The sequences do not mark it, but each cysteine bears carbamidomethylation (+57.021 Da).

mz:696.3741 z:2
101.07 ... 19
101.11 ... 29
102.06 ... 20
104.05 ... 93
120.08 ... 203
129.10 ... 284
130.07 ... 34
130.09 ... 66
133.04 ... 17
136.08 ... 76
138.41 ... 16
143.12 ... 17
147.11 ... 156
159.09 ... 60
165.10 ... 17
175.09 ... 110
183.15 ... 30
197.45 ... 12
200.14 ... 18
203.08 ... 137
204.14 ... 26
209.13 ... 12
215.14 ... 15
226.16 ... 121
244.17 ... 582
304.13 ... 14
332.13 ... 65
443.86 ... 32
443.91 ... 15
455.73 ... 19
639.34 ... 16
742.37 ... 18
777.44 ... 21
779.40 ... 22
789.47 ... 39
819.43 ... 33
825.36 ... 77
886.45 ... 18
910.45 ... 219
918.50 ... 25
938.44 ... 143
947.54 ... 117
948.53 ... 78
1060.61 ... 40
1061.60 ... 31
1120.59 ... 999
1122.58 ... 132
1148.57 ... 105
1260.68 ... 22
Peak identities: none
Peptide call: no reliable match
Observed mass: 1390.734 Da

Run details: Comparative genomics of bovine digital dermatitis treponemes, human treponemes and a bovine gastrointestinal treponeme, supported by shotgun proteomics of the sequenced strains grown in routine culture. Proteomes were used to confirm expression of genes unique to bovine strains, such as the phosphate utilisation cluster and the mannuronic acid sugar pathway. Recorded for this sample: material: cell pellet. The peptides come from proteins digested with trypsin. Recorded on Q Exactive.